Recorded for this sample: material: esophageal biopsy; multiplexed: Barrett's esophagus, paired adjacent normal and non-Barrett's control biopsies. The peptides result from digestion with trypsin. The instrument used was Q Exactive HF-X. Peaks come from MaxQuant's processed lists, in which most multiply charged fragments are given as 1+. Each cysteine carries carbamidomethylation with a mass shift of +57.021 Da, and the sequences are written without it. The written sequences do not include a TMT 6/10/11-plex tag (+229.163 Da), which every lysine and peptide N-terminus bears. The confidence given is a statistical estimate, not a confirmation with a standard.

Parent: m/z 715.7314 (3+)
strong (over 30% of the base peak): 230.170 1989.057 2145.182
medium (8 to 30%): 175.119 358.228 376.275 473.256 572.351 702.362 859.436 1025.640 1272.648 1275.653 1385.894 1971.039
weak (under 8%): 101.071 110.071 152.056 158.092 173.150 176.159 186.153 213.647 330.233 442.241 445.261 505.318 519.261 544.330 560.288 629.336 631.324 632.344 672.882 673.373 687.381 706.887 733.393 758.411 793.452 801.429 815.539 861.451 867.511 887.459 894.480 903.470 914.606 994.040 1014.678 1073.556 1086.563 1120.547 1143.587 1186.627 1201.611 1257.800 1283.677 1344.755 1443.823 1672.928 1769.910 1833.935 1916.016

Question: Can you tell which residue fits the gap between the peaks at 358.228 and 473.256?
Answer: The spacing comes out at 115.028. That corresponds to aspartate (D), residue mass 115.027.

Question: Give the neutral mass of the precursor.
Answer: Multiplying (m/z − 1.00728) by 3 gives a neutral mass of 2144.172 Da.

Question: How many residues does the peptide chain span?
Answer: A total of 13 residues.

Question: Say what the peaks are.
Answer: 376.28 = y1, 505.32 = y2, 1025.64 = y4, 1344.76 = y7, 672.88 = y7²⁺, 1443.82 = y8, 793.45 = y10²⁺, 1672.93 = y11, 894.48 = y12²⁺, 358.23 = b1, 473.26 = b2, 560.29 = b3, 631.32 = b4, 702.36 = b5, 801.43 = b6, 1120.55 = b9, 1769.91 = b12, 330.23 = a1, 445.26 = a2, 2145.18 = precursor, 101.07 = imm. Q, 230.17 = tag ion

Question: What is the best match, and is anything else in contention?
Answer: QDSAAVGFDYKEK
Posterior probability: 99%

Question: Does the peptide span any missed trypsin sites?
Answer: 1, located after K11.

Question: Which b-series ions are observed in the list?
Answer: b1, b2, b3, b4, b5, b6, b9 and b12.

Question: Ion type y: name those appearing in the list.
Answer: y1, y2, y4, y7, y8, y10, y11 and y12.